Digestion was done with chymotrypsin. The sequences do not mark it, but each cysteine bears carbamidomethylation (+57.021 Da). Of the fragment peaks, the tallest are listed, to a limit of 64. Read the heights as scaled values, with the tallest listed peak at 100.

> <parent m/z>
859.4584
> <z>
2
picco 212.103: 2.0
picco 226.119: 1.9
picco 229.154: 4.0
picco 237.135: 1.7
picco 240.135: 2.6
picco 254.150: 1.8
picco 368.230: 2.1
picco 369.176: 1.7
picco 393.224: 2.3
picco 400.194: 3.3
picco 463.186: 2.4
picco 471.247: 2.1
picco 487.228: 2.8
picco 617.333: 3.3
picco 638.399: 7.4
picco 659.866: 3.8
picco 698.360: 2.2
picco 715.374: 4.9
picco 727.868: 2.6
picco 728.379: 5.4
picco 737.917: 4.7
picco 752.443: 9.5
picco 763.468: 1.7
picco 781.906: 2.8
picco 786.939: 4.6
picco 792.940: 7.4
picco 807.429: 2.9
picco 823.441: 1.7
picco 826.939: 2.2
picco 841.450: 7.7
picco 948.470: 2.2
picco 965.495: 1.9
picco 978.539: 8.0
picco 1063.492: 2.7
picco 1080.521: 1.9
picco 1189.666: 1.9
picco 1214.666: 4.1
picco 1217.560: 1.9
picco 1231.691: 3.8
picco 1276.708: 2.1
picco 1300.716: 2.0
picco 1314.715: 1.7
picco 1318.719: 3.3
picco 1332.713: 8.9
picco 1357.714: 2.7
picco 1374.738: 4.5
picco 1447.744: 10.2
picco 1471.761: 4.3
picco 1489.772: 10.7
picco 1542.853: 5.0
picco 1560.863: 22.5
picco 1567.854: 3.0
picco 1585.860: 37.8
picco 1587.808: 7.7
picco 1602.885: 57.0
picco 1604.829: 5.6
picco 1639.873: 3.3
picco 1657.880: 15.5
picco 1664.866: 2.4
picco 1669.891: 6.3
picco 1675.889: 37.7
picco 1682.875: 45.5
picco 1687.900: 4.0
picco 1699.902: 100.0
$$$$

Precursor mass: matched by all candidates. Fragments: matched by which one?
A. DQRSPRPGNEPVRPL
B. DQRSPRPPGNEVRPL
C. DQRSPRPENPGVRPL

Answer: C, DQRSPRPENPGVRPL. Match counts for b and y ions: 10 for A, 10 for B and 13 for C.

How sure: 99%
Identified fragments: 1602.885 -> y14 | 1585.860 -> y14-NH3 | 1489.772 -> b13 | 752.443 -> y7 | 978.539 -> y9 | 792.940 -> y14-H2O^2+ | 638.399 -> y6 | 737.917 -> y13^2+ | 1471.761 -> b13-H2O | 1214.666 -> y11-NH3 | 229.154 -> y2 | 659.866 -> y12^2+ | 1231.691 -> y11 | 400.194 -> b3 | 1318.719 -> y12 | 487.228 -> b4 | 1063.492 -> b9-NH3 | 948.470 -> b8-H2O | 368.230 -> y3-NH3 | 1300.716 -> y12-H2O | 1080.521 -> b9 | 1217.560 -> b11-NH3 | 254.150 -> int. PGV